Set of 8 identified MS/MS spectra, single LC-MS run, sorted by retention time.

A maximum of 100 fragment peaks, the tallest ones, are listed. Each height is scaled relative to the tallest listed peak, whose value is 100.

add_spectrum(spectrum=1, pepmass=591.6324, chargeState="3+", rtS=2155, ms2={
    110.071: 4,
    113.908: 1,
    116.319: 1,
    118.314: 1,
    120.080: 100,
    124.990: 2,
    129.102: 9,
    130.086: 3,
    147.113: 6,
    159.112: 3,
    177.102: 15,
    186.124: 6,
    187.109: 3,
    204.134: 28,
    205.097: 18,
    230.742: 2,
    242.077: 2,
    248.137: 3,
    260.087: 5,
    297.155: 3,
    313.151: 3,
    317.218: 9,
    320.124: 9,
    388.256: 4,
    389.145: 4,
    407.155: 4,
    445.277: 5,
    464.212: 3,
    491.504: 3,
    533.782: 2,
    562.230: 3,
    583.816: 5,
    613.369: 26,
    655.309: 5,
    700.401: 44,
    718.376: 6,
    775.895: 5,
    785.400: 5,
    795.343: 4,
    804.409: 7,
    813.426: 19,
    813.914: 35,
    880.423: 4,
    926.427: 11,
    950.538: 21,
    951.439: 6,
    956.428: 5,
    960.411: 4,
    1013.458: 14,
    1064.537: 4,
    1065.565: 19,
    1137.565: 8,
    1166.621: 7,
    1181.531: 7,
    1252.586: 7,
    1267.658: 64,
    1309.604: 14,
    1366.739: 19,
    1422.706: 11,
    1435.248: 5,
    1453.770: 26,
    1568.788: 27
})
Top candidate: FGDSVTTDHISPAGAIGK (0.99)
Cleavages seen: 15 of 17
Marked peaks:
imm(F): 120.080
y13: 1267.658
y8: 700.401
y2: 204.134
y16: 1568.788
y15: 1453.770
y7: 613.369
y10: 950.538
y14: 1366.739
y11: 1065.565
b2: 205.097
a2: 177.102
y3: 317.218
b3: 320.124
y1-H2O: 129.102
y17-H2O^2+: 804.409
y12: 1166.621
y2-H2O: 186.124
y15-H2O^2+: 718.376
y1: 147.113
y12^2+: 583.816
int(GDS): 260.087
y16-H2O^2+: 775.895
y5: 445.277
b4-H2O: 389.145
b9: 960.411
b4: 407.155
imm(H): 110.071
y4: 388.256
int(SPAG): 313.151
y1-NH3: 130.086
int(PAGA): 297.155
y3^2+: 159.112
y2-NH3: 187.109
int(GDS-H2O): 242.077

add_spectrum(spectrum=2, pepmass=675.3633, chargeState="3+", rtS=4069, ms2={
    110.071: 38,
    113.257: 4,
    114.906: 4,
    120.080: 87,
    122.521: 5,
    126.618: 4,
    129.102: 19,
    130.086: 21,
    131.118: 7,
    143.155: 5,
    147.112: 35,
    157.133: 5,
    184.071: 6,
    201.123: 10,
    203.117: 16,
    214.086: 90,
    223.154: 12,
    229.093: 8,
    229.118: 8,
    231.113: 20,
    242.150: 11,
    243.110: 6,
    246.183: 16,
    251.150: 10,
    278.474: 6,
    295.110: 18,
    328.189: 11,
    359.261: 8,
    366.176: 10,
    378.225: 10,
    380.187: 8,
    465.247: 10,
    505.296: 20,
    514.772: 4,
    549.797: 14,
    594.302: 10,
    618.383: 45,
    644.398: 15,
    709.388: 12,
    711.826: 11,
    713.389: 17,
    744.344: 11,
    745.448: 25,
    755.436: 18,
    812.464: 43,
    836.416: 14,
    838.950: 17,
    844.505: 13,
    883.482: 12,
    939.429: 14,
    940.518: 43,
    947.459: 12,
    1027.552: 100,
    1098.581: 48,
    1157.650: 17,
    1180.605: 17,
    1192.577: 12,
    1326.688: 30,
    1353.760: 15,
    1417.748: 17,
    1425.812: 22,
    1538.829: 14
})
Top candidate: IQVEHPVTEM[Oxidation]VTGIDLVK (0.90)
Cleavages seen: 8 of 17
Marked peaks:
imm(H): 110.071
y1: 147.112
y7: 745.448
y1-NH3: 130.086
y1-H2O: 129.102
y13: 1417.748
y2: 246.183
y6: 644.398
y13-CH4SO: 1353.760
y8: 844.505
y13^2+: 709.388
b2: 242.150
y3: 359.261
Probably co-isolated: FM[Oxidation]NNQEELHIVDIASGAGHLSATVK (4+), giving b2 295.110, y5 505.296, y6 618.383, y7 755.436, y8 812.464, y10 940.518, y11 1027.552, y12 1098.581

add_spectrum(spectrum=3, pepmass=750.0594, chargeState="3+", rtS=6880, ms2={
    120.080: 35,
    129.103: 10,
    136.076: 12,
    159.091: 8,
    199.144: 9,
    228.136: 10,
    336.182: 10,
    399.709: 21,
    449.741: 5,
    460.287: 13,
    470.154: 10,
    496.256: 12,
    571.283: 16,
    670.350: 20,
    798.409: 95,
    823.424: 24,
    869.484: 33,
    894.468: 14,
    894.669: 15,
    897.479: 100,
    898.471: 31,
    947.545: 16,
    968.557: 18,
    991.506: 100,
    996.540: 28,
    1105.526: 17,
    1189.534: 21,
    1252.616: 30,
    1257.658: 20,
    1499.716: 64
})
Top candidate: DREGIVQVVFNPAFSEEALK (0.90)
Cleavages seen: 7 of 19
Marked peaks:
b8: 897.479
y9: 991.506
b7: 798.409
imm(F): 120.080
a8: 869.484
y11: 1252.616
b9: 996.540
y7: 823.424
b7^2+: 399.709
b11: 1257.658
b6: 670.350
a9: 968.557
b5: 571.283
y9^2+: 496.256
y1-H2O: 129.103
int(VQ): 228.136
int(VV): 199.144

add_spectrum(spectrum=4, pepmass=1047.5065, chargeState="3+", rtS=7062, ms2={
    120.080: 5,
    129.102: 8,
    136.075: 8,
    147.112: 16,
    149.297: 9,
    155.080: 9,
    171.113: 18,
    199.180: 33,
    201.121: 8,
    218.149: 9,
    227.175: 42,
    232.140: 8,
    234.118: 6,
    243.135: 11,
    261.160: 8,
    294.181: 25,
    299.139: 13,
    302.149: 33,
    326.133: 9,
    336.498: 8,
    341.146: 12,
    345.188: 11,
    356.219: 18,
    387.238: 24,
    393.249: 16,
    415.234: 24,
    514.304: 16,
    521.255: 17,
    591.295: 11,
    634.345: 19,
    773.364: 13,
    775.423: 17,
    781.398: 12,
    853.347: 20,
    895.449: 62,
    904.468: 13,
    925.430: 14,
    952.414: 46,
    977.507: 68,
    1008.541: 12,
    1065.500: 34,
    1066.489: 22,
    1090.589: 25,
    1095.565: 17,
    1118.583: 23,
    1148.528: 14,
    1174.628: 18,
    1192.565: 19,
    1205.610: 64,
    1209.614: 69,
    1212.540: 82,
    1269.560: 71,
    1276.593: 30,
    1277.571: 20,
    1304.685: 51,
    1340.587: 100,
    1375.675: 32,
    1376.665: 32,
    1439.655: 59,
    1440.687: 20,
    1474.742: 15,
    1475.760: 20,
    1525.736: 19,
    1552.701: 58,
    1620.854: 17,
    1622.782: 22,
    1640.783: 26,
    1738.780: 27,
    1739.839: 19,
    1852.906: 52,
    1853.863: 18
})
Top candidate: [Gln->pyro-Glu]-QFPTSGDHVLM[Oxidation]GPGEGAGVVDIGDNQAVVFK (0.90)
Cleavages seen: 12 of 30
Marked peaks:
b11: 1212.540
b12: 1269.560
y9: 977.507
y11: 1205.610
y12: 1304.685
b9: 952.414
b10: 1065.500
y10: 1090.589
y2: 294.181
b8: 853.347
y1: 147.112
y3: 393.249
int(GPGE): 341.146
y1-H2O: 129.102
imm(F): 120.080

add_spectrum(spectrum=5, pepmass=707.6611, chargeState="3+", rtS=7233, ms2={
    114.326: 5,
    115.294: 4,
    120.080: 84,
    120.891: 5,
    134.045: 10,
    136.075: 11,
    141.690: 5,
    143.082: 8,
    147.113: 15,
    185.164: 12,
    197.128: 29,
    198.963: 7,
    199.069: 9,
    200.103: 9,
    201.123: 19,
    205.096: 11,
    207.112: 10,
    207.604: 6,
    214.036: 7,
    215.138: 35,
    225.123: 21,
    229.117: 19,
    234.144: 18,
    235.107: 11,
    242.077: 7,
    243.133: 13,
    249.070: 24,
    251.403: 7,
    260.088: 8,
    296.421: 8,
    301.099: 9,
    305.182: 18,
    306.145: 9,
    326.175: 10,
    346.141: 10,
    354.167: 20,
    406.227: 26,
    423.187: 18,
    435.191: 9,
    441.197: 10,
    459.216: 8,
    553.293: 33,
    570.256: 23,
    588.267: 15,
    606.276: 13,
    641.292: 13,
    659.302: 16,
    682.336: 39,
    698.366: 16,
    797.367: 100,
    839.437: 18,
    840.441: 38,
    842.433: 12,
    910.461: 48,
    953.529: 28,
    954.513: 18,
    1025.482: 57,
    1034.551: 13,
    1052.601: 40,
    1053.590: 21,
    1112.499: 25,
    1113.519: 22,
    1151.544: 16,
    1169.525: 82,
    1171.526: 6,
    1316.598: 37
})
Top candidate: ELESFAQFGSDLDEFTASK (0.99)
Cleavages seen: 15 of 18
Marked peaks:
y7: 797.367
imm(F): 120.080
y11: 1169.525
y9: 1025.482
y8: 910.461
y6: 682.336
y12: 1316.598
a2: 215.138
y5: 553.293
y4: 406.227
y10: 1112.499
b2-H2O: 225.123
b3-H2O: 354.167
int(DL-CO): 201.123
int(DL): 229.117
y2: 234.144
y3: 305.182
b6-H2O: 659.302
y11-H2O: 1151.544
y1: 147.113
b5-H2O: 588.267
b5: 606.276
b2: 243.133
int(FG): 205.096
int(SF): 235.107
b4-H2O: 441.197
int(SF-CO): 207.112
int(SFA): 306.145
int(AQ): 200.103
b4: 459.216
int(GSD): 260.088
int(GSD-H2O): 242.077

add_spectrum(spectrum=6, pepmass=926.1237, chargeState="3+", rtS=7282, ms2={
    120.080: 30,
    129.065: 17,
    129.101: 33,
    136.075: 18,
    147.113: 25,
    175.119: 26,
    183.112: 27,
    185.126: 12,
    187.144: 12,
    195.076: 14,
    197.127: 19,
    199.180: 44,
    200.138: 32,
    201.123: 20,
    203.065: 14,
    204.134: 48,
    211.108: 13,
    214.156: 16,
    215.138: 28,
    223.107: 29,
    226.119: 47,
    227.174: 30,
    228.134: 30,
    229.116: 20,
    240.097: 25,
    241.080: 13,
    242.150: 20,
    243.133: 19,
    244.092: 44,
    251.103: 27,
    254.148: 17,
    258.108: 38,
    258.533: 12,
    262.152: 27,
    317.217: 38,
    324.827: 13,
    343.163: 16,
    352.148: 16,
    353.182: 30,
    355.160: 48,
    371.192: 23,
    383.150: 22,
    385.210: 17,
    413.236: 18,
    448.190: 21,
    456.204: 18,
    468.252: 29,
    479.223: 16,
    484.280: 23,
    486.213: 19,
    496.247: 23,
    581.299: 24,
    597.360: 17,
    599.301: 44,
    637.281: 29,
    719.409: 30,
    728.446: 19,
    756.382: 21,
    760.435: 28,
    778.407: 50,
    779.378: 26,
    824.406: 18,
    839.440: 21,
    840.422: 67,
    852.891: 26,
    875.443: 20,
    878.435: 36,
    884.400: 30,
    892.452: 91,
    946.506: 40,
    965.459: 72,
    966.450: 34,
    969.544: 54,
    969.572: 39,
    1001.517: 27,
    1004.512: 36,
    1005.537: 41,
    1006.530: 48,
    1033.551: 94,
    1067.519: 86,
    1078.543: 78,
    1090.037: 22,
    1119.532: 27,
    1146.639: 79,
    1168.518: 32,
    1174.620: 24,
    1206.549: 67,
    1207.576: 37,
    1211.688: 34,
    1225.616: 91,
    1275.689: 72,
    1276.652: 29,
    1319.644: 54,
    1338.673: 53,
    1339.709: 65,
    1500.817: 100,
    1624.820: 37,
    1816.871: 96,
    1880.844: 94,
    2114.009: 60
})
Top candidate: ELQDIIAILGM[Oxidation]DELSDEDKQTVER (0.99)
Cleavages seen: 13 of 23
Marked peaks:
y16: 1880.844
y10: 1206.549
y11: 1319.644
b5: 599.301
y8: 1004.512
b3-H2O: 353.182
y15^2+: 884.400
y6: 760.435
a2: 215.138
y9: 1119.532
y1: 175.119
b5-H2O: 581.299
b3: 371.192
y7: 875.443
b2: 243.133
b4: 486.213
Probably co-isolated: LLEQLNQPEAHLYQIDVQSDEEVINGFEQIGK (4+), giving y1 147.113, y2 204.134, b2 227.174, y3 317.217, b5 597.360, y7 778.407, y8 892.452, y9 1005.537

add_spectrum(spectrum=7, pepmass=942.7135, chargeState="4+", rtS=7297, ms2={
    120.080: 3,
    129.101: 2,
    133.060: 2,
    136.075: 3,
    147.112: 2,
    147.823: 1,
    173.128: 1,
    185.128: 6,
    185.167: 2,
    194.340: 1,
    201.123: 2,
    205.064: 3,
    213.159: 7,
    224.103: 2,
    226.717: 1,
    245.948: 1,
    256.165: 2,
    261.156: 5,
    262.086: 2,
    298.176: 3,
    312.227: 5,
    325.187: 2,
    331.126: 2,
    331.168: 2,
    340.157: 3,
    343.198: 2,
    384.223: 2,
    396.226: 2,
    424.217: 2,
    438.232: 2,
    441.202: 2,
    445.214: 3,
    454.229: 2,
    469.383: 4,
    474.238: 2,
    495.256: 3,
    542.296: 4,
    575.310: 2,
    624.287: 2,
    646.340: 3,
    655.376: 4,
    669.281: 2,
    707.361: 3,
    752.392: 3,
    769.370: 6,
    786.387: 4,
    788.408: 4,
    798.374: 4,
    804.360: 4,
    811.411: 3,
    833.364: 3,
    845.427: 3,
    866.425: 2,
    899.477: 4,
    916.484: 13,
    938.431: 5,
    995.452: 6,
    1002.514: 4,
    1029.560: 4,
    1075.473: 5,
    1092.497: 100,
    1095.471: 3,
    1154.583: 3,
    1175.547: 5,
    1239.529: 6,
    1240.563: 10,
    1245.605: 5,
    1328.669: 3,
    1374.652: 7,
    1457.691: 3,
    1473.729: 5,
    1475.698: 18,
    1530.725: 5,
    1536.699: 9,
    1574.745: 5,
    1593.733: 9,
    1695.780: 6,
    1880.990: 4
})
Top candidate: ALAQSAINFIGM[Oxidation]GVSGGEIGALTGPSLM[Oxidation]PGGQEEAYNK (0.99)
Cleavages seen: 19 of 37
Marked peaks:
y10: 1092.497
b9: 916.484
y15: 1593.733
y14: 1536.699
y11: 1239.529
y9: 995.452
b2: 185.128
y8: 938.431
y10-NH3: 1075.473
y2: 261.156
b6: 542.296
b7: 655.376
b10: 1029.560
b9-NH3: 899.477
imm(F): 120.080
int(GM[Oxidation]): 205.064
y4: 495.256
int(PSL): 298.176
b8-NH3: 752.392
int(PSLM[Oxidation]): 445.214
imm(Y): 136.075
y1-H2O: 129.101
int(SGGE): 331.126
y5: 624.287
int(GM[Oxidation]G): 262.086
y3: 424.217
b4: 384.223
y7^2+: 441.202
int(SL): 201.123
b5-NH3: 454.229
int(GALT): 343.198
b3: 256.165
y1: 147.112
int(SL-CO): 173.128

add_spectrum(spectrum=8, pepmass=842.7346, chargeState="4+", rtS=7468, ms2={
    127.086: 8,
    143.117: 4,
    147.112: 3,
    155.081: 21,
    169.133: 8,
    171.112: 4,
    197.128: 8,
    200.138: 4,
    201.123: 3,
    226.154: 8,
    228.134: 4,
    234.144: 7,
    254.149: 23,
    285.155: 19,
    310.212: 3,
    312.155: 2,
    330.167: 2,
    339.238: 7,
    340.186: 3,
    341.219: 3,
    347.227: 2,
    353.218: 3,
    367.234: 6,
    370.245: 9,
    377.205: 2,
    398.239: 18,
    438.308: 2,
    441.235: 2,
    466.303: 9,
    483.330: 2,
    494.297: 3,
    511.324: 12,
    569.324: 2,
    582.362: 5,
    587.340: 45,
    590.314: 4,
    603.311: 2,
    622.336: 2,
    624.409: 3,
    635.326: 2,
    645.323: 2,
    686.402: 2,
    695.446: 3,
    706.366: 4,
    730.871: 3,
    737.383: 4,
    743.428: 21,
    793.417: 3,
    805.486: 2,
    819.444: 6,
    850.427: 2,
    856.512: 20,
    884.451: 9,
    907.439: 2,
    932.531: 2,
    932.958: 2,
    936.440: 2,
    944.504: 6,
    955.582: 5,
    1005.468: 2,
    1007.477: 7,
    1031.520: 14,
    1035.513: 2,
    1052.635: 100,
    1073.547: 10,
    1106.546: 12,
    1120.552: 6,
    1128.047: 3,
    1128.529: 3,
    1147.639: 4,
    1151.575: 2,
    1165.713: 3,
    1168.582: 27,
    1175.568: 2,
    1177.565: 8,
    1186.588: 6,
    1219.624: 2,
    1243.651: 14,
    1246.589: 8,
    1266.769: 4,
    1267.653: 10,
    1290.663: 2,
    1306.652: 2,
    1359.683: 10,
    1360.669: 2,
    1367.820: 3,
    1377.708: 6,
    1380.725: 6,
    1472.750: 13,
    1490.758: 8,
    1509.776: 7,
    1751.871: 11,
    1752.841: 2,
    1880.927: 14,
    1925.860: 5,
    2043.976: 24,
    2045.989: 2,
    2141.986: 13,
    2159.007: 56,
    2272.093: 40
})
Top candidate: GINIIIAGAGGAAHLPGM[Oxidation]VASLTTLPVIGVPIETK (0.98)
Cleavages seen: 18 of 34
Marked peaks:
y10: 1052.635
y5: 587.340
y7: 743.428
y8: 856.512
b3: 285.155
b4: 398.239
b5: 511.324
a4: 370.245
int(PVIGV): 466.303
b21^2+: 944.504
y9: 955.582
a2: 143.117
b2: 171.112
y12: 1266.769
b6: 624.409
b7: 695.446
int(INI): 341.219
y11: 1165.713
int(PIE): 340.186
b5-NH3: 494.297
y1: 147.112
y13: 1367.820
int(LPV): 310.212
y5-H2O: 569.324
y6: 686.402
b9-H2O: 805.486
int(PIET): 441.235
a5: 483.330
y3: 377.205
Probably co-isolated: GPVIDYENQELVHFFFNELSK (3+), giving b2 155.081, y2 234.144, b3 254.149, y3 347.227, b4 367.234, y5 590.314, b6 645.323, y6 737.383, y7 884.451, y8 1031.520, y9 1168.582, y10 1267.653, y11 1380.725, y12 1509.776, y14 1751.871, y15 1880.927, y16 2043.976, y17 2159.007, y18 2272.093

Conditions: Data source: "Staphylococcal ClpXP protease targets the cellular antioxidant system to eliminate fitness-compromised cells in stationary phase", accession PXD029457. Taxon: Staphylococcus aureus. Protein digestion was performed with trypsin. Run on Orbitrap Fusion Lumos.